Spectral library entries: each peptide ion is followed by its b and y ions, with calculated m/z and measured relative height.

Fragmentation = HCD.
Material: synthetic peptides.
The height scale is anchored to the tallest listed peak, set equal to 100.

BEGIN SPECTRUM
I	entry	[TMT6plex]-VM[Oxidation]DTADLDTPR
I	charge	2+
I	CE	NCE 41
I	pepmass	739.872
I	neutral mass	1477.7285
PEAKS
mz:1106.524; rel_int:2.00; ion:b8
mz:1003.469; rel_int:5.00; ion:y9
mz:888.442; rel_int:22.00; ion:y8
mz:878.413; rel_int:7.00; ion:b6
mz:787.394; rel_int:16.00; ion:y7
mz:763.386; rel_int:2.00; ion:b5
mz:716.357; rel_int:3.00; ion:y6
mz:692.349; rel_int:3.00; ion:b4
mz:601.330; rel_int:56.01; ion:y5
mz:591.301; rel_int:5.00; ion:b3
mz:488.246; rel_int:5.00; ion:y4
mz:476.274; rel_int:3.00; ion:b2
mz:373.219; rel_int:100.00; ion:y3
mz:329.239; rel_int:42.99; ion:b1
mz:272.172; rel_int:45.00; ion:y2
mz:175.119; rel_int:48.00; ion:y1
END SPECTRUM

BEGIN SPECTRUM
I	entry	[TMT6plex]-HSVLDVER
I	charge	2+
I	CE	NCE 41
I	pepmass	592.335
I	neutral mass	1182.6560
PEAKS
mz:880.509; rel_int:6.00; ion:b6
mz:817.441; rel_int:25.00; ion:y7
mz:781.441; rel_int:58.01; ion:b5
mz:730.409; rel_int:8.00; ion:y6
mz:666.414; rel_int:11.00; ion:b4
mz:553.330; rel_int:18.99; ion:b3
mz:518.257; rel_int:6.00; ion:y4
mz:454.261; rel_int:22.00; ion:b2
mz:403.230; rel_int:68.99; ion:y3
mz:391.224; rel_int:20.00; ion:b5^2
mz:367.229; rel_int:18.01; ion:b1
mz:333.710; rel_int:4.00; ion:b4^2
mz:304.162; rel_int:8.00; ion:y2
mz:175.119; rel_int:100.00; ion:y1
END SPECTRUM

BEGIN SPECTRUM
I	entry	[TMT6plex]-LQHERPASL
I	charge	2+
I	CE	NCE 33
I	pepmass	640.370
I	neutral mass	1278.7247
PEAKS
mz:937.485; rel_int:47.00; ion:y8
mz:809.426; rel_int:37.99; ion:y7
mz:737.414; rel_int:48.00; ion:b4
mz:672.367; rel_int:20.00; ion:y6
mz:608.372; rel_int:26.00; ion:b3
mz:574.822; rel_int:25.00; ion:b8^2
mz:543.325; rel_int:38.99; ion:y5
mz:531.306; rel_int:15.00; ion:b7^2
mz:471.313; rel_int:47.00; ion:b2
mz:447.261; rel_int:100.00; ion:b5^2
mz:387.224; rel_int:42.99; ion:y4
mz:369.211; rel_int:16.00; ion:b4^2
mz:343.254; rel_int:68.99; ion:b1
mz:219.134; rel_int:9.00; ion:y2
mz:110.071; rel_int:4.00; ion:imm. H
END SPECTRUM

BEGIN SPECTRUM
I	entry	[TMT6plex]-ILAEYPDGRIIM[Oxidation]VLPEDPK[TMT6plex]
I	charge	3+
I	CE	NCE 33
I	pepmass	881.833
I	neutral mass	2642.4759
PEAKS
mz:1244.684; rel_int:2.47; ion:b9
mz:1151.122; rel_int:2.47; ion:y18^2
mz:1094.580; rel_int:2.47; ion:y17^2
mz:1086.085; rel_int:24.69; ion:b17^2
mz:1031.561; rel_int:11.11; ion:b7
mz:994.540; rel_int:2.47; ion:y15^2
mz:927.535; rel_int:1.23; ion:y6
mz:916.534; rel_int:3.70; ion:b6
mz:915.523; rel_int:9.88; ion:b14^2
mz:913.008; rel_int:1.23; ion:y14^2
mz:858.981; rel_int:4.94; ion:b13^2
mz:819.481; rel_int:7.41; ion:b5
mz:814.451; rel_int:11.11; ion:y5
mz:809.447; rel_int:2.47; ion:b12^2
mz:806.968; rel_int:17.29; ion:y12^2
mz:656.418; rel_int:8.64; ion:b4
mz:622.845; rel_int:2.47; ion:b9^2
mz:588.355; rel_int:2.47; ion:y3
mz:527.375; rel_int:4.94; ion:b3
mz:473.328; rel_int:100.00; ion:y2
mz:456.338; rel_int:6.17; ion:b2
mz:407.729; rel_int:2.47; ion:y5^2
mz:376.276; rel_int:3.70; ion:y1
mz:343.254; rel_int:13.57; ion:b1
END SPECTRUM

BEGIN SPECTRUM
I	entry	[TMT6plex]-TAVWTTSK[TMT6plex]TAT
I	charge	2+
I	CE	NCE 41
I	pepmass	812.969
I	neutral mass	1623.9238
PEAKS
mz:1294.720; rel_int:1.00; ion:y10
mz:1223.683; rel_int:1.00; ion:y9
mz:1124.615; rel_int:6.00; ion:y8
mz:976.530; rel_int:2.00; ion:b7
mz:938.536; rel_int:8.00; ion:y7
mz:889.498; rel_int:4.00; ion:b6
mz:837.488; rel_int:9.00; ion:y6
mz:788.450; rel_int:9.00; ion:b5
mz:753.440; rel_int:1.00; ion:b10^2
mz:736.440; rel_int:10.00; ion:y5
mz:717.922; rel_int:4.00; ion:b9^2
mz:687.403; rel_int:15.00; ion:b4
mz:667.398; rel_int:5.00; ion:b8^2
mz:649.408; rel_int:7.00; ion:y4
mz:501.323; rel_int:66.02; ion:b3
mz:402.255; rel_int:100.00; ion:b2
mz:331.218; rel_int:56.98; ion:b1
END SPECTRUM

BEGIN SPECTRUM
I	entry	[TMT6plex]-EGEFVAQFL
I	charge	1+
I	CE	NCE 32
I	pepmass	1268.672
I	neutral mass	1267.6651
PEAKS
mz:1137.578; rel_int:17.00; ion:b8
mz:990.509; rel_int:56.01; ion:b7
mz:862.451; rel_int:64.01; ion:b6
mz:791.414; rel_int:91.99; ion:b5
mz:692.345; rel_int:100.00; ion:b4
mz:545.277; rel_int:66.02; ion:b3
mz:416.234; rel_int:8.00; ion:b2
mz:359.213; rel_int:21.00; ion:b1
mz:279.170; rel_int:2.00; ion:y2
mz:132.102; rel_int:1.00; ion:y1
END SPECTRUM

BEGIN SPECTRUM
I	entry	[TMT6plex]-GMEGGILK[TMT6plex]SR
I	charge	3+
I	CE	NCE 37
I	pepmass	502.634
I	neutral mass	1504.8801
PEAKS
mz:1088.662; rel_int:8.00; ion:y8
mz:959.620; rel_int:11.00; ion:y7
mz:902.598; rel_int:3.00; ion:y6
mz:887.486; rel_int:10.00; ion:b7
mz:774.402; rel_int:50.00; ion:b6
mz:732.493; rel_int:12.00; ion:y4
mz:666.391; rel_int:56.01; ion:b9^2
mz:661.318; rel_int:100.00; ion:b5
mz:622.875; rel_int:41.99; ion:b8^2
mz:619.409; rel_int:7.00; ion:y3
mz:610.355; rel_int:20.00; ion:y9^2
mz:604.296; rel_int:13.00; ion:b4
mz:547.275; rel_int:40.99; ion:b3
mz:544.835; rel_int:15.00; ion:y8^2
mz:480.314; rel_int:83.98; ion:y7^2
mz:451.803; rel_int:5.00; ion:y6^2
mz:423.292; rel_int:3.00; ion:y5^2
mz:418.232; rel_int:18.99; ion:b2
mz:366.750; rel_int:10.00; ion:y4^2
mz:310.208; rel_int:6.00; ion:y3^2
mz:287.192; rel_int:12.00; ion:b1
mz:262.151; rel_int:10.00; ion:y2
mz:175.119; rel_int:54.98; ion:y1
END SPECTRUM

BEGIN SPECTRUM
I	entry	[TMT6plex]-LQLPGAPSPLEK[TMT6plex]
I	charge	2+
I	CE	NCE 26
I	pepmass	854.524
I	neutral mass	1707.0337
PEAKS
mz:1365.794; rel_int:9.00; ion:y11
mz:1332.772; rel_int:9.00; ion:b11
mz:1237.735; rel_int:11.00; ion:y10
mz:1203.730; rel_int:3.00; ion:b10
mz:1124.651; rel_int:100.00; ion:y9
mz:1027.599; rel_int:6.00; ion:y8
mz:993.593; rel_int:7.00; ion:b8
mz:970.577; rel_int:5.00; ion:y7
mz:899.540; rel_int:45.00; ion:y6
mz:809.508; rel_int:35.01; ion:b6
mz:802.487; rel_int:2.00; ion:y5
mz:738.471; rel_int:5.00; ion:b5
mz:715.455; rel_int:13.00; ion:y4
mz:683.401; rel_int:2.00; ion:y11^2
mz:681.450; rel_int:2.00; ion:b4
mz:619.371; rel_int:4.00; ion:y10^2
mz:584.397; rel_int:96.00; ion:b3
mz:562.829; rel_int:10.00; ion:y9^2
mz:505.318; rel_int:5.00; ion:y2
mz:471.313; rel_int:38.99; ion:b2
mz:450.274; rel_int:1.00; ion:y6^2
mz:376.276; rel_int:17.00; ion:y1
mz:343.254; rel_int:18.01; ion:b1
END SPECTRUM

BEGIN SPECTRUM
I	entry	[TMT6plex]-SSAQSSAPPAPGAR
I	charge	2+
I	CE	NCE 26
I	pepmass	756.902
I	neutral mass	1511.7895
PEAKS
mz:1338.685; rel_int:7.00; ion:b13
mz:1196.602; rel_int:17.00; ion:y13
mz:1113.574; rel_int:40.99; ion:b10
mz:1038.533; rel_int:16.00; ion:y11
mz:910.474; rel_int:17.00; ion:y10
mz:848.431; rel_int:100.00; ion:b7
mz:823.442; rel_int:13.00; ion:y9
mz:777.394; rel_int:17.00; ion:b6
mz:736.410; rel_int:17.00; ion:y8
mz:690.362; rel_int:12.00; ion:b5
mz:665.373; rel_int:81.01; ion:y7
mz:603.330; rel_int:22.00; ion:b4
mz:568.320; rel_int:8.00; ion:y6
mz:475.271; rel_int:9.00; ion:b3
mz:404.234; rel_int:11.00; ion:b2
mz:400.230; rel_int:25.00; ion:y4
mz:317.202; rel_int:14.00; ion:b1
mz:175.119; rel_int:16.00; ion:y1
END SPECTRUM

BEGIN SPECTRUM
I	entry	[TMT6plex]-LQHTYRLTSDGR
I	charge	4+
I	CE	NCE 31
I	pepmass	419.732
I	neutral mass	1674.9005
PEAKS
mz:667.334; rel_int:4.00; ion:y11^2
mz:665.377; rel_int:1.00; ion:b9^2
mz:648.331; rel_int:10.00; ion:y6
mz:608.372; rel_int:4.00; ion:b3
mz:603.305; rel_int:18.99; ion:y10^2
mz:534.775; rel_int:100.00; ion:y9^2
mz:514.796; rel_int:2.00; ion:b6^2
mz:501.270; rel_int:7.00; ion:b11^3
mz:484.251; rel_int:45.00; ion:y8^2
mz:482.263; rel_int:5.00; ion:b10^3
mz:471.313; rel_int:79.00; ion:b2
mz:443.921; rel_int:2.00; ion:b9^3
mz:436.745; rel_int:1.00; ion:b5^2
mz:434.199; rel_int:15.00; ion:y4
mz:402.720; rel_int:4.00; ion:y7^2
mz:402.539; rel_int:13.00; ion:y10^3
mz:355.213; rel_int:9.00; ion:b4^2
mz:347.167; rel_int:9.00; ion:y3
mz:343.533; rel_int:2.00; ion:b6^3
mz:343.254; rel_int:38.99; ion:b1
mz:304.690; rel_int:13.00; ion:b3^2
mz:232.140; rel_int:70.02; ion:y2
mz:175.119; rel_int:15.00; ion:y1
END SPECTRUM

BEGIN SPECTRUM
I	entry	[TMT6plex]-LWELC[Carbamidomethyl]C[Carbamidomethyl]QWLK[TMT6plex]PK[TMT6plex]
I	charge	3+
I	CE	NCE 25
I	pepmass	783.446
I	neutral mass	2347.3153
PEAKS
mz:1518.744; rel_int:4.00; ion:b9
mz:1405.659; rel_int:4.00; ion:b8
mz:1219.580; rel_int:11.00; ion:b7
mz:1129.750; rel_int:4.00; ion:y5
mz:1091.521; rel_int:4.00; ion:b6
mz:1003.541; rel_int:40.99; ion:y11^2
mz:943.670; rel_int:12.00; ion:y4
mz:938.504; rel_int:100.00; ion:b10^2
mz:931.491; rel_int:9.00; ion:b5
mz:910.502; rel_int:12.00; ion:y10^2
mz:845.980; rel_int:18.99; ion:y9^2
mz:830.586; rel_int:17.00; ion:y3
mz:789.438; rel_int:10.00; ion:y8^2
mz:771.460; rel_int:10.00; ion:b4
mz:709.423; rel_int:8.00; ion:y7^2
mz:658.376; rel_int:14.00; ion:b3
mz:629.408; rel_int:4.00; ion:y6^2
mz:565.379; rel_int:11.00; ion:y5^2
mz:529.334; rel_int:9.00; ion:b2
mz:473.328; rel_int:72.02; ion:y2
mz:472.339; rel_int:14.00; ion:y4^2
mz:415.797; rel_int:16.00; ion:y3^2
mz:376.276; rel_int:3.00; ion:y1
mz:343.254; rel_int:25.00; ion:b1
END SPECTRUM

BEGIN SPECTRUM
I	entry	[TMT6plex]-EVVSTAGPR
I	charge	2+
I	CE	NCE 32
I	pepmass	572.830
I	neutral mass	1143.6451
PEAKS
mz:873.488; rel_int:100.00; ion:b7
mz:816.466; rel_int:73.00; ion:b6
mz:786.447; rel_int:96.00; ion:y8
mz:745.429; rel_int:58.98; ion:b5
mz:687.378; rel_int:64.01; ion:y7
mz:644.382; rel_int:37.99; ion:b4
mz:588.310; rel_int:46.00; ion:y6
mz:557.350; rel_int:64.01; ion:b3
mz:501.278; rel_int:11.00; ion:y5
mz:458.281; rel_int:54.98; ion:b2
mz:400.230; rel_int:14.00; ion:y4
mz:359.213; rel_int:81.98; ion:b1
mz:329.193; rel_int:12.00; ion:y3
mz:272.172; rel_int:10.00; ion:y2
mz:175.119; rel_int:23.00; ion:y1
END SPECTRUM

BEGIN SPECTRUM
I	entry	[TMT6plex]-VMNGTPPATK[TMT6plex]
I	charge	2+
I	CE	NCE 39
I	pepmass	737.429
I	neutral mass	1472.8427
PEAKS
mz:1145.619; rel_int:6.00; ion:y9
mz:1014.578; rel_int:4.00; ion:y8
mz:997.534; rel_int:3.00; ion:b8
mz:900.535; rel_int:6.00; ion:y7
mz:843.514; rel_int:4.00; ion:y6
mz:742.466; rel_int:100.00; ion:y5
mz:732.391; rel_int:39.99; ion:b5
mz:645.413; rel_int:30.00; ion:y4
mz:631.344; rel_int:22.00; ion:b4
mz:574.322; rel_int:18.01; ion:b3
mz:548.361; rel_int:10.00; ion:y3
mz:477.323; rel_int:23.00; ion:y2
mz:460.279; rel_int:24.00; ion:b2
mz:376.276; rel_int:29.00; ion:y1
mz:371.737; rel_int:11.00; ion:y5^2
mz:329.239; rel_int:62.01; ion:b1
END SPECTRUM